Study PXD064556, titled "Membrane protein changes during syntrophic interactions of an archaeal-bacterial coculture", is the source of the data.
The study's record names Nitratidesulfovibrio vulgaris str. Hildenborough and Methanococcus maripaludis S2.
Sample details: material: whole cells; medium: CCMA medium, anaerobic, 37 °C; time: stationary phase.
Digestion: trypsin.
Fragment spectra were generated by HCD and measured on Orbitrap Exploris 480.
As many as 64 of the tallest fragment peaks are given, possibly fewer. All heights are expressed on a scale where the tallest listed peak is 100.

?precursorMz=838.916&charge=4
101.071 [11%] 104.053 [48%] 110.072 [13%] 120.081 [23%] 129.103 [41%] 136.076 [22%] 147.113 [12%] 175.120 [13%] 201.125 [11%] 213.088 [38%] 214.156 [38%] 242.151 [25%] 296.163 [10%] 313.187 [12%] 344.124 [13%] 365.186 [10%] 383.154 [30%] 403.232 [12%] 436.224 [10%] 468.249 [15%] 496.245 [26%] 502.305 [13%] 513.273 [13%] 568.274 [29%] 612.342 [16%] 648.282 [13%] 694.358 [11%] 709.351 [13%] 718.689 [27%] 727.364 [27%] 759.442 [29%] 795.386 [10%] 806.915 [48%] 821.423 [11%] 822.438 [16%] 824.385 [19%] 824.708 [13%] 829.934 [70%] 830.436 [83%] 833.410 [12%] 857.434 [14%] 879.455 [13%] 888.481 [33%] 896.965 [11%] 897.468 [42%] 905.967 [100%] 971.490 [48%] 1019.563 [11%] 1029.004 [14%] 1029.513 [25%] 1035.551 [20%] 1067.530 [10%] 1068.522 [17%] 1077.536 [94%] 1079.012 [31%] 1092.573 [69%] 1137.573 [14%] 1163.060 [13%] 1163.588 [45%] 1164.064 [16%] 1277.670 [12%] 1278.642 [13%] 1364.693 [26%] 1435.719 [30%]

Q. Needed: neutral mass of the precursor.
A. 3351.635 Da, found by subtracting 1.00728 from the m/z and multiplying the difference by 4.

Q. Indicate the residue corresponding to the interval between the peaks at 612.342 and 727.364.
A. Taking the difference yields 115.022, in agreement with aspartate (D), residue mass 115.027.

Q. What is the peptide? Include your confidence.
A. QGVDIVDLGMGNPDMPTPQHIVDKMVEASMK
Match probability: 99%

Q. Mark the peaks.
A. y1 = 147.113, y3 = 365.186, y4 = 436.224, y7 = 795.386, y10 = 1137.573, y12(2+) = 694.358, y14(2+) = 806.915, y15(2+) = 857.434, y16(2+) = 905.967, y17(2+) = 971.490, y18(2+) = 1029.004, y19(2+) = 1077.536, y19(3+) = 718.689, y21(2+) = 1163.060, b5 = 513.273, b6 = 612.342, b7 = 727.364, b9 = 897.468, y1-H2O = 129.103, y16-H2O(2+) = 896.965, b4-NH3 = 383.154, b5-NH3 = 496.245, b7-H2O = 709.351, b8-H2O = 822.438, b9-H2O = 879.455, b11-H2O = 1067.530, b11-NH3 = 1068.522, a1 = 101.071, internal PD = 213.088, internal PTP = 296.163, immonium M = 104.053, immonium H = 110.072, y18(2+) isotope = 1029.513
Probable second peptide in the scan: QIASNAGFEGSIVVER [z=2] - y1 = 175.120, b2 = 242.151, b3 = 313.187, y3 = 403.232, y7 = 759.442, y8 = 888.481, y9 = 1035.551, y10 = 1092.573, y13 = 1364.693, y14 = 1435.719